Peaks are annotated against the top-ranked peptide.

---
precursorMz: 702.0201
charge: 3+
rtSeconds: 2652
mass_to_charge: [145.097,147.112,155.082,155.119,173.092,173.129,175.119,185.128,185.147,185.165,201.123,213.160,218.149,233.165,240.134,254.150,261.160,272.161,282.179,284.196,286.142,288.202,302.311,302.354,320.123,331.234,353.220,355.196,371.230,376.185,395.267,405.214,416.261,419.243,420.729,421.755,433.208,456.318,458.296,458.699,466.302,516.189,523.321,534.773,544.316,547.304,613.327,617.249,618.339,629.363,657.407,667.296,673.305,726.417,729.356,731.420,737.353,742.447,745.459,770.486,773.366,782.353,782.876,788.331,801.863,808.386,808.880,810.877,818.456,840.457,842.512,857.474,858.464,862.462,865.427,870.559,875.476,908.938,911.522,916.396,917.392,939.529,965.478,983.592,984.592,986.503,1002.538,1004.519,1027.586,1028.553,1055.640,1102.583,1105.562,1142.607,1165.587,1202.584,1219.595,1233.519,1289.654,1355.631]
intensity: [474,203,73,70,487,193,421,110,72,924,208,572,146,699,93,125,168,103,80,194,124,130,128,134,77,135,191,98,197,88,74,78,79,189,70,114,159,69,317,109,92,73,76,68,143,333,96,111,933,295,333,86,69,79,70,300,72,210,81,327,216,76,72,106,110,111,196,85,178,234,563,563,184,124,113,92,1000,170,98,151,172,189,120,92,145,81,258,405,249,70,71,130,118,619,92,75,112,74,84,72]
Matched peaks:
175.12 y1 +R
288.20 y2 +I
419.24 y3 +M
547.30 y4 +Q
618.34 y5 +A
731.42 y6 +I
818.46 y7 +S
875.48 y8 +G
1004.52 y9 +E
1105.56 y10 +T
1219.60 y11 +N
782.35 y14++ +PSC(+57.02)
810.88 y15++ +G
213.16 b2 +VI
284.20 b3 +A
371.23 b4 +S
857.47 y8-H2O
858.46 y8-NH3
986.50 y9-H2O
1202.58 y11-NH3
773.37 y14-H2O++
801.86 y15-H2O++
353.22 b4-H2O
466.30 b5-H2O
523.32 b6-H2O
1355.63 b14-H2O
185.17 a2
155.08 internal GP
173.13 internal SL-CO
185.13 internal IA
201.12 internal SL
254.15 internal IAS-H2O
272.16 internal IAS
355.20 internal SLGP
Putative IDs:
* VIASLGPSC(+57.02)NTEGSIAQMIR (0.99)
Precursor mass error: -3.2 ppm | Share of listed intensity explained: 45% | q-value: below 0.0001 | Observed mass: 2103.038 Da | Order not fixed by the main ion series: V1-I2, P7-C9

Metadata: The biological source of the sample is Giardia duodenalis assemblage B. Sample details: strain: WBC6; material: trophozoites; genotype: wild type (untransfected); medium: modified TYI-S-33. Protease: trypsin. Fragment spectra were generated by HCD and measured on Q Exactive HF.